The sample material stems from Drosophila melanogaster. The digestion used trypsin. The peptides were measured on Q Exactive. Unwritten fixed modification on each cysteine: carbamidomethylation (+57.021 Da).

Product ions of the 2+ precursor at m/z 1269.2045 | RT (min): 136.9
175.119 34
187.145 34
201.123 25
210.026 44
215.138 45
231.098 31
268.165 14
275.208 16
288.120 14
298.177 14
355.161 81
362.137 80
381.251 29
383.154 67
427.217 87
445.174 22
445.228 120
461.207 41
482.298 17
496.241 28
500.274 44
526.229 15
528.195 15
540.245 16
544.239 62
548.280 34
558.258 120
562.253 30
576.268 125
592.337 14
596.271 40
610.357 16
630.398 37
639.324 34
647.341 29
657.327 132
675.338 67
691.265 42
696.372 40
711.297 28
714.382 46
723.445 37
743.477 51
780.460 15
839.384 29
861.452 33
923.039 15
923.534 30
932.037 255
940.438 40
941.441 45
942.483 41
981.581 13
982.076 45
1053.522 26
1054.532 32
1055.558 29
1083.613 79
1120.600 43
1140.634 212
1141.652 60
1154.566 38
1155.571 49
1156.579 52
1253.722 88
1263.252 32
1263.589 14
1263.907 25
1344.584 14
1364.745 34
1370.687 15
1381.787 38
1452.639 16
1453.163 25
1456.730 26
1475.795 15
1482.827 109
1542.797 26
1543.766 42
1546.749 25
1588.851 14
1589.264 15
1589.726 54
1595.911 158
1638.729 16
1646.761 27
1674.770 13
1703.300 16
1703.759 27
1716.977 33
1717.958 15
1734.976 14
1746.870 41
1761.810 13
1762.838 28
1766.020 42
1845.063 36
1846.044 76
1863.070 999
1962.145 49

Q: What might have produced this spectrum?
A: TITEMVPGILTQLGPQDINQLKK
Est. probability: 0.99

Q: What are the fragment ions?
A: 187.15 a(2)+, 215.14 b(2)+, 231.10 int(TE), 268.17 int(PGI), 275.21 y(2)+, 298.18 b(3)-H2O+, 362.14 int(TEM), 381.25 int(PGIL), 427.22 b(4)-H2O+, 445.23 b(4)+, 461.21 int(TEMV), 482.30 int(PGILT), 558.26 b(5)-H2O+, 576.27 b(5)+, 610.36 int(PGILTQ), 630.40 y(5)+, 647.34 a(6)+, 657.33 b(6)-H2O+, 675.34 b(6)+, 743.48 y(6)+, 923.04 y(17)-H2O++, 923.53 y(17)-NH3++, 932.04 y(17)++, 942.48 b(9)+, 981.58 y(18)++, 1083.61 y(9)+, 1140.63 y(10)+, 1253.72 y(11)+, 1364.75 y(12)-NH3+, 1381.79 y(12)+, 1482.83 y(13)+, 1595.91 y(14)+, 1766.02 y(16)+, 1845.06 y(17)-H2O+, 1846.04 y(17)-NH3+, 1863.07 y(17)+, 1962.15 y(18)+

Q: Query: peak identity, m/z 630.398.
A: m/z 630.398 corresponds to y(5)+, i.e. the last 5 residues (NQLKK), charge 1+.